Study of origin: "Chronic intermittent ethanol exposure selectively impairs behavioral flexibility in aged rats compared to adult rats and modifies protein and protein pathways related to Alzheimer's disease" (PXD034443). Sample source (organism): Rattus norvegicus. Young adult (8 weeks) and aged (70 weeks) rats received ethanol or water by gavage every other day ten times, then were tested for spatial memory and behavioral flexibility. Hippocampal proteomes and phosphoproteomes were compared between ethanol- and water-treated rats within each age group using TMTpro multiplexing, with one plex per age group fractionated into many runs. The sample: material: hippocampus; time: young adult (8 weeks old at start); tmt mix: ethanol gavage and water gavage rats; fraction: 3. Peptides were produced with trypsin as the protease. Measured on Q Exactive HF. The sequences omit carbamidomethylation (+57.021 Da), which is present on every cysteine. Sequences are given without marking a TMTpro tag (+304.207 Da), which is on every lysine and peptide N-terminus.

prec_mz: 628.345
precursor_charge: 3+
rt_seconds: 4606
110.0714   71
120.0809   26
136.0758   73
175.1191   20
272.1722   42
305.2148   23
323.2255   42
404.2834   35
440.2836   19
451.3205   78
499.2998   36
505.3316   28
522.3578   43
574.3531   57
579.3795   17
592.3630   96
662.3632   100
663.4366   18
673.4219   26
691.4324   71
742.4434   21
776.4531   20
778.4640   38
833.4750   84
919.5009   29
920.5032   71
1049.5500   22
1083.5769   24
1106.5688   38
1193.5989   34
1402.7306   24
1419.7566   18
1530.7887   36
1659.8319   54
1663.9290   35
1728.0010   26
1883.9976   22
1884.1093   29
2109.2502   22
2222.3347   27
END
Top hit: VTSVSGESGLYNLPR (99%)
Monoisotopic mass: 1882.0121 Da
Cleavages seen: 10 of 14
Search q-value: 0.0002
Taxon: Rattus norvegicus
Neutral mass: 1882.013 Da
Matched peaks:
y1	175.1191
y2	272.1722
y4	499.2998
y5	662.3632
y8	919.5009
b1	404.2834
b2	505.3316
b3	592.3630
b4	691.4324
b5	778.4640
b3-H2O	574.3531
b4-H2O	673.4219
a4	663.4366
imm(Y)	136.0758
cleaved tag	305.2148